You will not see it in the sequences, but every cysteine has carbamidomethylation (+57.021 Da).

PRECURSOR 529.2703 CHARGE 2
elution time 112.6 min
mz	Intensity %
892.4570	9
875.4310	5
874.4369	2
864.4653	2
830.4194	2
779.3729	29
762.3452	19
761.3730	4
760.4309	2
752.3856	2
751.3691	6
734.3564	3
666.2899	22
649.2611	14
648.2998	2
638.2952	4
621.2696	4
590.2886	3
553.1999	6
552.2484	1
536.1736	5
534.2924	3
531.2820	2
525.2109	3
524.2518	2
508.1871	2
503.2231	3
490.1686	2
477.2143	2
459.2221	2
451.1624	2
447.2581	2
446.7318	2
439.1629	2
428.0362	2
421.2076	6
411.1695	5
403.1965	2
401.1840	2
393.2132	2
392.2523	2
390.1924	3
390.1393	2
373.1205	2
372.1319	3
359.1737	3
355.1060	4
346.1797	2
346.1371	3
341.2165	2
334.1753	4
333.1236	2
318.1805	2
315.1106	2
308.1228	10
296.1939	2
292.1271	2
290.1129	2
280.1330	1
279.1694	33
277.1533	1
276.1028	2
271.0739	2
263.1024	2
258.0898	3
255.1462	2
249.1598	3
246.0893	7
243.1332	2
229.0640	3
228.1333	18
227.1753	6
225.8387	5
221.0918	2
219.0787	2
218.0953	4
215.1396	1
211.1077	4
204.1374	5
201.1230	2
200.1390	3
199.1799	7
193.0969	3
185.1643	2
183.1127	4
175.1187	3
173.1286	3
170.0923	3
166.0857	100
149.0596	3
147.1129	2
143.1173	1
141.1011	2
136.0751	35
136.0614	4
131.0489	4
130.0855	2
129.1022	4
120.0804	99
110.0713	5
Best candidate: INMSGYILF
Certainty: 99%
PTMs: none
Elemental formula: C50H76N10O13S
Theoretical neutral mass: 1056.5314 Da
Precursor error: -5.1 ppm
Intensity explained: 74%
Protein: Protein polybromo-1 (PBRM1, Q86U86)
Location: 1381-1389
Organism: Homo sapiens
Precursor neutral mass: 1056.526 Da
Termini: one end was not made by the enzyme
Matched peaks: 120.0804 [Imm-F]; 136.0751 [Imm-Y]; 166.0857 [y1]; 193.0969 [internal GY-CO]; 199.1799 [internal IL-CO]; 200.1390 [a2]; 211.1077 [b2-NH3]; 218.0953 [internal NM-CO]; 219.0787 [internal MS]; 221.0918 [internal GY]; 227.1753 [internal IL]; 228.1333 [b2]; 246.0893 [internal NM]; 249.1598 [internal YI-CO]; 258.0898 [internal MSG-H2O]; 276.1028 [internal MSG]; 277.1533 [internal YI]; 279.1694 [y2]; 290.1129 [internal SGY-H2O]; 308.1228 [internal SGY]; 315.1106 [internal NMS-H2O]; 333.1236 [internal NMS]; 334.1753 [internal GYI]; 359.1737 [b3]; 392.2523 [y3]; 421.2076 [internal SGYI]; 439.1629 [internal MSGY]; 447.2581 [internal GYIL]; 503.2231 [b5]; 638.2952 [a6]; 649.2611 [b6-NH3]; 666.2899 [b6]; 762.3452 [b7-NH3]; 779.3729 [b7]; 864.4653 [a8]; 875.4310 [b8-NH3]; 892.4570 [b8]

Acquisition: organism=Homo sapiens. Conditions of this sample: strain: Expi293F; material: purified recombinant PBAF complex bound to acetylated nucleosome; treatment: DSS cross-linking with ADP-BeF3. The peptides come from proteins digested with trypsin. Precursors were fragmented using HCD; instrument: Q Exactive.